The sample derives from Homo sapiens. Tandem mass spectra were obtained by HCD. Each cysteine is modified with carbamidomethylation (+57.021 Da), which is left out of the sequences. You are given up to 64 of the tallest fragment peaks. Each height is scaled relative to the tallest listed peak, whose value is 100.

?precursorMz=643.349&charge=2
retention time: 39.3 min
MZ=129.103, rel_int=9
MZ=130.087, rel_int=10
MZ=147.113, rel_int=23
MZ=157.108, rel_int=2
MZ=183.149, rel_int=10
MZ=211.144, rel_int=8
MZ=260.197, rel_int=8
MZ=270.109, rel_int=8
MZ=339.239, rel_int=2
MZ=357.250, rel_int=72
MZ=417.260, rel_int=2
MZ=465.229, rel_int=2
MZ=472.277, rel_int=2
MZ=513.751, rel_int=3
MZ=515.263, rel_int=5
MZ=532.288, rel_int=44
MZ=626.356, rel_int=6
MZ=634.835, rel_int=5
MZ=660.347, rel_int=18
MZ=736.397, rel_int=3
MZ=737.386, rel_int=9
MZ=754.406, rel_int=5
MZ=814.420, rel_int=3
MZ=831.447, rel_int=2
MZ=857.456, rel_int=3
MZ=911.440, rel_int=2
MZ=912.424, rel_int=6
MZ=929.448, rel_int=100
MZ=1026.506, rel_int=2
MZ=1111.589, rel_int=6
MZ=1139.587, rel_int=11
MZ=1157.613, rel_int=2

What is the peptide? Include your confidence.
#1 RLFDQPGDPLK - high, 99%

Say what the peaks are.
mz,ion
129.103,y(1)-H2O
130.087,y(1)-NH3
147.113,y(1)
183.149,internal PL-CO
211.144,internal PL
260.197,y(2)
270.109,internal PGD
339.239,y(3)-H2O
357.250,y(3)
417.260,b(3)
465.229,b(8)(2+)
472.277,y(4)
513.751,b(9)(2+)
515.263,b(4)-NH3
532.288,b(4)
626.356,y(6)
634.835,p-NH3(2+)
660.347,b(5)
736.397,y(7)-H2O
737.386,y(7)-NH3
754.406,y(7)
814.420,b(7)
911.440,b(8)-H2O
912.424,b(8)-NH3
929.448,b(8)
1026.506,b(9)
1111.589,y(10)-H2O
1139.587,b(10)

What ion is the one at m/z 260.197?
m/z 260.197 = y(2); the last 2 residues (LK), charge 1+.

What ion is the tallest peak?
The peak at m/z 929.448 belongs to b(8), i.e. the first 8 residues (RLFDQPGD), charge 1+.